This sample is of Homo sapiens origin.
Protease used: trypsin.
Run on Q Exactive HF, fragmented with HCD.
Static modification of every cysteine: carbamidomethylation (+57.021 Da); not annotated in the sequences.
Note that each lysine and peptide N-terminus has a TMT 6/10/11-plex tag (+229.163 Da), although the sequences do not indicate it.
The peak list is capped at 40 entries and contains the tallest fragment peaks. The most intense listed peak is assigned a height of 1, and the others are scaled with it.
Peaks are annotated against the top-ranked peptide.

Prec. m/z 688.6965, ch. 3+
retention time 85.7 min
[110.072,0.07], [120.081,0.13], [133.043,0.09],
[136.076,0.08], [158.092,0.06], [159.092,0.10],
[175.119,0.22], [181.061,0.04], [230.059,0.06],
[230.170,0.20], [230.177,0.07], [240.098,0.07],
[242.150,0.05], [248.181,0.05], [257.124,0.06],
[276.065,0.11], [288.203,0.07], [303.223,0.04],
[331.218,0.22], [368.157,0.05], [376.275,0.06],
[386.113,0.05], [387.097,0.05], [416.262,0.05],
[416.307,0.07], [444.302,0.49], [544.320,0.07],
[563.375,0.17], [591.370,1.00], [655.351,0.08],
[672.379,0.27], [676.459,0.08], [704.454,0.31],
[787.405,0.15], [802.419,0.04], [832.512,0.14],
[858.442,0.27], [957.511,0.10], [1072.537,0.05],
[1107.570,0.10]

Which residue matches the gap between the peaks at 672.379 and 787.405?
A difference of 115.026 is observed; it matches aspartate (D), residue mass 115.027.

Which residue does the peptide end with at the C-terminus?
Arginine, i.e. R.

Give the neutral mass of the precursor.
A neutral mass of 2063.068 Da follows from (m/z − 1.00728) × 3.

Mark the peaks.
591.37 is b(3)+, 444.30 is b(2)+, 704.45 is b(4)+, 672.38 is y(5)+, 858.44 is y(7)+, 175.12 is y(1)+, 331.22 is b(1)+, 230.17 is whole tag, 563.38 is a(3)+, 787.41 is y(6)+, 832.51 is b(5)+, 120.08 is imm(F), 276.07 is int. CD, 957.51 is y(8)+, 1107.57 is b(7)+, 133.04 is imm(C(cam)), 655.35 is y(5)-NH3+, 676.46 is a(4)+, 416.31 is a(2)+, 288.20 is y(2)+, 544.32 is y(4)+, 257.12 is int. QQ, 158.09 is y(1)-NH3+, 1072.54 is y(9)+, 416.26 is y(3)+, 242.15 is int. IQ, 303.22 is a(1)+

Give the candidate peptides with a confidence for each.
TLFIQCDVADQQQLR
Assignment confidence: firm, 99%

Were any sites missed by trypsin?
No missed cleavages.